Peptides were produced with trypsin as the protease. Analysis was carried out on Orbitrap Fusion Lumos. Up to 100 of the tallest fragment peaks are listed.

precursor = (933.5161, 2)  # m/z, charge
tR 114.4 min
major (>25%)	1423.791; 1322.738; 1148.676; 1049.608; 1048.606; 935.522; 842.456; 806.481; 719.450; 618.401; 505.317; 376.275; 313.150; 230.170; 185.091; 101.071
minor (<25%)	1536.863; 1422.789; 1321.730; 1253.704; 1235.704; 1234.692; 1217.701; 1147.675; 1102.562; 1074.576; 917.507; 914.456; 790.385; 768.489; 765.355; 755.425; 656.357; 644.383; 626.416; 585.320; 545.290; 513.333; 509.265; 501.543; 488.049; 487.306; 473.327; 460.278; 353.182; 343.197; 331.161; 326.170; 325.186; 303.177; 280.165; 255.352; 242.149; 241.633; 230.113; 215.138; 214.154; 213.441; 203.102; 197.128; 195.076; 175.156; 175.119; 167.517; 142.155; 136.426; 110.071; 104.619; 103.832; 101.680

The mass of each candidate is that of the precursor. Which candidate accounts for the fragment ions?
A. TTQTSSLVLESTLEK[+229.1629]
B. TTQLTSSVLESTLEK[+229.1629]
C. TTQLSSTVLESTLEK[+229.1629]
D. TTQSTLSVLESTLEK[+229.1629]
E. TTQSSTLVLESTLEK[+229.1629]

Option: B; peptide: TTQLTSSVLESTLEK[+229.1629]. Matched b and y ions: 10 for A, 13 for B, 11 for C, 11 for D and 10 for E.

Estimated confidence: very high, 99%
Peak assignments: immonium Q 101.071, b2-18 185.091, LT-18 internal 197.128, b2 203.102, QL-28 internal 214.154, LT internal 215.138, TQ internal 230.113, whole tag 230.170, QL internal 242.149, b3-18 313.150, TQL-18 internal 325.186, b3 331.161, TQL internal 343.197, y1 376.275, y2-18 487.306, y2 505.317, b5 545.290, y3 618.401, y4 719.450, y5 806.481, y6-18 917.507, y6 935.522, y7 1048.606, y7 iso1 1049.608, y8 1147.675, y10 1321.730, y11 1422.789